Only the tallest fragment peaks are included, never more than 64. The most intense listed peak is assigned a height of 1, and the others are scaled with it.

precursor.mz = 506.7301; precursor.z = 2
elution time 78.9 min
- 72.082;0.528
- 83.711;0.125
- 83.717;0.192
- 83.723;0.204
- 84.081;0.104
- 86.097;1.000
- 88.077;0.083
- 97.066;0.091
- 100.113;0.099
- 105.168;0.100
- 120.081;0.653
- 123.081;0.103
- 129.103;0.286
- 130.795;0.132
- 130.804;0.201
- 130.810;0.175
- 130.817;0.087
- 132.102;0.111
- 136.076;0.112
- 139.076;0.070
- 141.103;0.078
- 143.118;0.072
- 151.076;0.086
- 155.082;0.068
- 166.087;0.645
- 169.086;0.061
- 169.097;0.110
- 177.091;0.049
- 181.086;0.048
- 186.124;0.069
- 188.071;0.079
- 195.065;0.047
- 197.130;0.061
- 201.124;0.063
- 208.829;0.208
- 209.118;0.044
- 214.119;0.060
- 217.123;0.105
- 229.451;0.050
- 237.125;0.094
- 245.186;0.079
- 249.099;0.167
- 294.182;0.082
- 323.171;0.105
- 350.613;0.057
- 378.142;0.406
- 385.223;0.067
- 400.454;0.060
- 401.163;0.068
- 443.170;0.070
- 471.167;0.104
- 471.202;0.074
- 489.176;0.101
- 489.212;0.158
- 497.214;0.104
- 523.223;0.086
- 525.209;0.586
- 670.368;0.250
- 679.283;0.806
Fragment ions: 120.081 = imm. F, 166.087 = y1, 237.125 = y2, 249.099 = b2, 323.171 = int. PGPA, 378.142 = b3, 497.214 = a4, 525.209 = b4, 679.283 = b6
Potential peptides:
#1 [Gln->pyro-Glu]-QHEFPGPAF, probability 99%
Mods: cyclisation to pyroglutamate on the N-terminus
Explained intensity: 36%
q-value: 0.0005
Protein match: E3 ubiquitin-protein ligase RNF216 (RNF216, Q9NWF9)
Location: 209-217
Measured neutral mass: 1011.446 Da

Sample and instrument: Source species: Homo sapiens. Conditions of this sample: material: leukemic blasts; clinical group: acute myeloid leukemia; extract: MHC class I peptides. No protease was added before measurement. Analysis was carried out on Q Exactive HF.